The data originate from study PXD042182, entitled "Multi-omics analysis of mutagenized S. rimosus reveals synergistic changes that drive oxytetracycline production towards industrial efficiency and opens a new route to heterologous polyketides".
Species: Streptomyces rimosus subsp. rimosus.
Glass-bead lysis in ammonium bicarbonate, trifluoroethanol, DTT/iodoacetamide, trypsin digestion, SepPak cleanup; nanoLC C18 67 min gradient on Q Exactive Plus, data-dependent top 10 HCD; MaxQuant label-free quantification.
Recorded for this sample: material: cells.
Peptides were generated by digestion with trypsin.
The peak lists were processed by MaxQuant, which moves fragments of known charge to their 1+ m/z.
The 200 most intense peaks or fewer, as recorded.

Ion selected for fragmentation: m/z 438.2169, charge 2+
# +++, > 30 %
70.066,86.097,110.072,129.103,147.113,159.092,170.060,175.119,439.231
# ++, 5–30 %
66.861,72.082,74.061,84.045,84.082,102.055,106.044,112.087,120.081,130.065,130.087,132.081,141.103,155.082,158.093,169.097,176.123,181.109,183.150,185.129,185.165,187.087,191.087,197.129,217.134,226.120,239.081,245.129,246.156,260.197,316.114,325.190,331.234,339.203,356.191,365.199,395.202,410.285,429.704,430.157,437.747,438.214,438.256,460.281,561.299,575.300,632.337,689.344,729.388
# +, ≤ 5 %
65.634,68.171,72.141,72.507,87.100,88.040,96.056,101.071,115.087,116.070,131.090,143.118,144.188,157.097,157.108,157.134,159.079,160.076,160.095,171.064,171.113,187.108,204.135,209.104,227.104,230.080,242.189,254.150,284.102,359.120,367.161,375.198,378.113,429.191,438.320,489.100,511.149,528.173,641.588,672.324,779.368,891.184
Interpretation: WNDEAIK - 0.99
Modified residues: none | Elemental formula: C39H58N10O13 | Monoisotopic mass: 874.4185 Da | Precursor mass error: +0.9 ppm | Bonds covered: 6 of 6 | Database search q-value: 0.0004 | Protein match: Phosphate-binding protein (pstS1, A0ABY3Z5U7) | Residues: 170-176 | Measured neutral mass: 874.419 Da | Order taken from the database: none
Identified fragments: 147.113 -> y1 | 260.197 -> y2 | 331.234 -> y3 | 460.281 -> y4 | 575.300 -> y5 | 689.344 -> y6 | 129.103 -> y1-H2O | 130.087 -> y1-NH3 | 672.324 -> y6-NH3 | 284.102 -> b2-NH3 | 528.173 -> b4-NH3 | 429.704 -> parent-NH3^2 | 438.214 -> parent^2 | 316.114 -> DEA internal | 359.120 -> NDE internal | 430.157 -> NDEA internal | 84.045 -> immonium E-H2O | 84.082 -> immonium K-NH3 | 86.097 -> immonium L/I | 88.040 -> immonium D | 102.055 -> immonium E | 159.092 -> immonium W | 87.100 -> immonium L/I isotope | 131.090 -> y1-NH3 isotope | 160.095 -> immonium W isotope